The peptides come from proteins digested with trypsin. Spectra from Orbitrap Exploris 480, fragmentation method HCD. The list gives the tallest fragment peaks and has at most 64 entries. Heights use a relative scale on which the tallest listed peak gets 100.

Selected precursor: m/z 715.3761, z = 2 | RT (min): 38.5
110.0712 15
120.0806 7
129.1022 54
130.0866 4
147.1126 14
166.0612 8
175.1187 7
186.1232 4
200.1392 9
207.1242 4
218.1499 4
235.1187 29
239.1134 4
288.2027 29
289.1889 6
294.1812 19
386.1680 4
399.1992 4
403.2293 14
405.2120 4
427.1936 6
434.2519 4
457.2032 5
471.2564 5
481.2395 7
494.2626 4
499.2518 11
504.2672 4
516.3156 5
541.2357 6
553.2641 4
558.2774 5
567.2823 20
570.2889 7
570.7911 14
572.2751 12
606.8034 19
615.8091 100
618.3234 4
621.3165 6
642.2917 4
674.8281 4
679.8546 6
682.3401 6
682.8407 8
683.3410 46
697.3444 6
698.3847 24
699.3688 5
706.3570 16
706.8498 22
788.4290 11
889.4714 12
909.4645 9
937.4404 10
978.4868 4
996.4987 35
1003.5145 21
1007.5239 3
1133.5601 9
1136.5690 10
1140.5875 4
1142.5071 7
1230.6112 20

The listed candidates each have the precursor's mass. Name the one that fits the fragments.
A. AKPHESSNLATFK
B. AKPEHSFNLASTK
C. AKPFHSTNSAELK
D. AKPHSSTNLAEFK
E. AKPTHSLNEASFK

D: AKPHSSTNLAEFK.

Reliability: 0.99
Interpreted peaks: 110.07: immonium H, 120.08: immonium F, 129.10: y1-H2O, 130.09: y1-NH3, 147.11: y1, 200.14: b2, 207.12: int(PH-CO), 235.12: int(PH), 294.18: y2, 405.21: y3-H2O, 434.25: b4, 494.26: y4, 504.27: b10++, 558.28: y10-H2O++, 567.28: y10++, 606.80: y11-H2O++, 615.81: y11++, 679.85: y12++, 909.46: y8, 978.49: y9-H2O, 996.50: y9, 1007.52: b10, 1133.56: y10, 1136.57: b11, 1230.61: y11